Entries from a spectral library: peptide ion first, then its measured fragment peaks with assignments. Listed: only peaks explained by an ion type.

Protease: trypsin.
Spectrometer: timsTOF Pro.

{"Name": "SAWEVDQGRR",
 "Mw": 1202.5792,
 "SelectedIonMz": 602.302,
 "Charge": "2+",
 "mz_values": [345.16,365.70,388.24,474.20,499.27,515.25,516.30,530.22,573.27,614.30,631.33,688.30,712.39,713.37,730.39,841.41,859.44,1028.49,1045.52,1203.59],
 "intensity_values": [3,1,1,3,2,2,7,2,3,7,5,1,1,11,5,9,5,1,5,100],
 "ann": ["b3+","y6++","y3+","b4+","y4-NH3+","b9++","y4+","internal WEVD","b5+","y5-NH3+","y5+","b6+","y6-H2O+","y6-NH3+","y6+","y7-H2O+","y7+","y8-NH3+","y8+","precursor+"]}
Probability correct: 0.99

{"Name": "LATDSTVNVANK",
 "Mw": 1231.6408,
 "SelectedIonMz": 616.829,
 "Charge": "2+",
 "mz_values": [315.17,332.19,401.20,402.20,431.26,545.30,551.28,607.82,627.35,644.37,745.42,784.39,802.39,815.43,832.46,947.48,1048.53,1119.57],
 "intensity_values": [11,27,6,15,17,89,6,11,7,45,63,11,9,11,90,58,100,41],
 "ann": ["y3-NH3+","y3+","b4+","internal STVN","y4+","y5+","y11-H2O++","precursor-H2O++","y6-NH3+","y6+","y7+","b8-H2O+","b8+","y8-NH3+","y8+","y9+","y10+","y11+"]}
Probability correct: 0.99

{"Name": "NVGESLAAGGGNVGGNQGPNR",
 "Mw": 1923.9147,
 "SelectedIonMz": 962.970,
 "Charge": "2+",
 "mz_values": [272.13,470.19,600.30,653.32,654.31,671.34,725.35,742.37,763.38,782.37,799.38,847.90,1069.52,1126.55,1183.56,1184.56,1254.60,1654.80,1711.81,1810.89,1924.93],
 "intensity_values": [1,1,2,2,2,6,4,8,2,1,9,1,1,3,3,4,4,2,3,1,100],
 "ann": ["y2-NH3+","b5-NH3+","b6+","b7-H2O+","b7-NH3+","b7+","b8-NH3+","b8+","y17++","b9-NH3+","b9+","y19-NH3++","y11+","b13+","b14+","b14+ isotope","y14+","y18+","y19+","y20+","precursor+"]}
Probability correct: 0.99